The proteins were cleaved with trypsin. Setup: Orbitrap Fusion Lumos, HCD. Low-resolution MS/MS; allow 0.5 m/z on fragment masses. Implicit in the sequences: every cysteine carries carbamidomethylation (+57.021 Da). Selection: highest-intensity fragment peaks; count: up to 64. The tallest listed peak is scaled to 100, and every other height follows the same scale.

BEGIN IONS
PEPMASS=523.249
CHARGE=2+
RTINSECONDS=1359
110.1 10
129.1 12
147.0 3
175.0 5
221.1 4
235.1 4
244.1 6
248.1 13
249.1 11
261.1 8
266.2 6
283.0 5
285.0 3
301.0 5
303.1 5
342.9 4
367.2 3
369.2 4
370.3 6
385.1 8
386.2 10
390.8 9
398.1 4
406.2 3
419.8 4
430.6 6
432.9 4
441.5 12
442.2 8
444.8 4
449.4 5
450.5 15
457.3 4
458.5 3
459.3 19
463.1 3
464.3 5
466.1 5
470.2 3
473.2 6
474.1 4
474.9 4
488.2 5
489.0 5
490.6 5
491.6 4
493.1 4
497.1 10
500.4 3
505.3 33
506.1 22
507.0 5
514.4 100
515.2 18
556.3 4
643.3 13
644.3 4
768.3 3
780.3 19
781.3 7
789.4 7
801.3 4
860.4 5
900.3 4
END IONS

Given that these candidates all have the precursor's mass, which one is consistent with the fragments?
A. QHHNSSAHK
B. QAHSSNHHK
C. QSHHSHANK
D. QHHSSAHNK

D: QHHSSAHNK. The counts of b and y ions that match are 10 for A, 3 for B, 7 for C and 12 for D.

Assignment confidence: 0.99
Annotation:
ion	m/z
Imm-H	110.1
y1-18	129.1
y1	147.0
y2-17	244.1
b2-18	248.1
y2	261.1
b2	266.2
b3-18	385.1
b3-17	386.2
y7(2+)	390.8
y3	398.1
b8(2+) or y8-18(2+)	450.5
y8(2+)	459.3
b4-17	473.2
prec-18(2+)	514.4
y5	556.3
y6	643.3
y6 iso1	644.3
b7-17	768.3
y7	780.3
y7 iso1	781.3